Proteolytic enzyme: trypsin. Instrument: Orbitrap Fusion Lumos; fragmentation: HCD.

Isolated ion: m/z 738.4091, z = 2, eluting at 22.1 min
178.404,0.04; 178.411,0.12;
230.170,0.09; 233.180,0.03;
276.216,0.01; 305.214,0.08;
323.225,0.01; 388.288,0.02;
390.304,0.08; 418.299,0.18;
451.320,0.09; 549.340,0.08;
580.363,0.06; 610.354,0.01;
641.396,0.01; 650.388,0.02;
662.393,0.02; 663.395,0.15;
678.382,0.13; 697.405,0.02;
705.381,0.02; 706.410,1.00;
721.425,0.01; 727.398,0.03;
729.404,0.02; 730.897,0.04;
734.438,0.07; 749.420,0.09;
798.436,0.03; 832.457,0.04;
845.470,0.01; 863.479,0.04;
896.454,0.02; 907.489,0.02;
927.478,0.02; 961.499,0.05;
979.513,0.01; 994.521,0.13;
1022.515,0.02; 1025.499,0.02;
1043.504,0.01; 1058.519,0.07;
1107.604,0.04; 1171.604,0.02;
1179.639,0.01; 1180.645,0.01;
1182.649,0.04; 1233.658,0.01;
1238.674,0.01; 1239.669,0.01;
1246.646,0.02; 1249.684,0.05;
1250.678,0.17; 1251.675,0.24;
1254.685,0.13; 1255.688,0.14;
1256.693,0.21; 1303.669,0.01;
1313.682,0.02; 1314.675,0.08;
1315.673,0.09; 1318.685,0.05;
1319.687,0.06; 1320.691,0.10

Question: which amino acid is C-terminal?
K = lysine.

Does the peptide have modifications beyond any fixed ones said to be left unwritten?
Yes, specifically a TMTpro tag on the N-terminus, oxidation on M5 and a TMTpro tag on K7.

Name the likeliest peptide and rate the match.
[+304.2071]-IMEAM[+15.9949]EK[+304.2071] (near certain, 99%)

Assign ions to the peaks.
305.214 cleaved tag, 390.304 a1, 418.299 b1, 451.320 y1, 549.340 b2, 580.363 y2, 650.388 a3, 678.382 b3, 706.410 prec-CH4SO++, 721.425 a4, 727.398 y3, 729.404 prec-H2O++, 734.438 y4-CH4SO, 749.420 b4, 798.436 y4, 832.457 b5-CH4SO, 863.479 y5-CH4SO, 896.454 b5, 927.478 y5, 961.499 b6-CH4SO, 994.521 y6-CH4SO, 1025.499 b6, 1058.519 y6

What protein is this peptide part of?
Peptidyl-prolyl cis-trans isomerase NIMA-interacting 4 (PIN4, Q9Y237), residues 51 to 57.

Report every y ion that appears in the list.
y1, y2, y3, y4, y5 and y6.

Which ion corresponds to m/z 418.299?
Peak m/z 418.299 -> b1: the first residue (I), charge 1+.